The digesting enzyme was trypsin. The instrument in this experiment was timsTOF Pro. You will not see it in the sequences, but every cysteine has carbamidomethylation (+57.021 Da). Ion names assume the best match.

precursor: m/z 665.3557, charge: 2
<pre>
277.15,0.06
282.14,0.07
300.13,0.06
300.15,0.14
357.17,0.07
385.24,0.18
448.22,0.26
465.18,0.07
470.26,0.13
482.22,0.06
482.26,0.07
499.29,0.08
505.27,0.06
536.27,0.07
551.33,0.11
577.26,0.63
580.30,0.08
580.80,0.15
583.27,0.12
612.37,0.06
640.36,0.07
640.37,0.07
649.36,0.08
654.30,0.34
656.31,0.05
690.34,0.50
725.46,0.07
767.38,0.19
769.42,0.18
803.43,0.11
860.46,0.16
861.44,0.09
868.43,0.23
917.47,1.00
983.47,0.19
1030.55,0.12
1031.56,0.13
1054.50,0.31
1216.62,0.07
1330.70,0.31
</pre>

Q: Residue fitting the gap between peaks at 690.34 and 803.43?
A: Taking the difference yields 113.09, in agreement with leucine or isoleucine (L/I), residue mass 113.08.

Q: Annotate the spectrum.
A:
282.14: b3-H2O
300.15: b3
357.17: internal-GEIG
448.22: y4
470.26: b5
577.26: y5
580.30: y11++
612.37: a7
640.36: b7
690.34: y6
803.43: y7
917.47: y9
1030.55: y10
1031.56: y10 iso1
1216.62: y12

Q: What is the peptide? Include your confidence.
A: LGEIGGLIEGDTR
Confidence: 99%
Likely co-fragmented peptide: LYADTLATFCR/2 at m/z 665.83, with y3 482.22, y4 583.27, y5 654.30, y6 767.38, y7 868.43, y8 983.47, y9 1054.50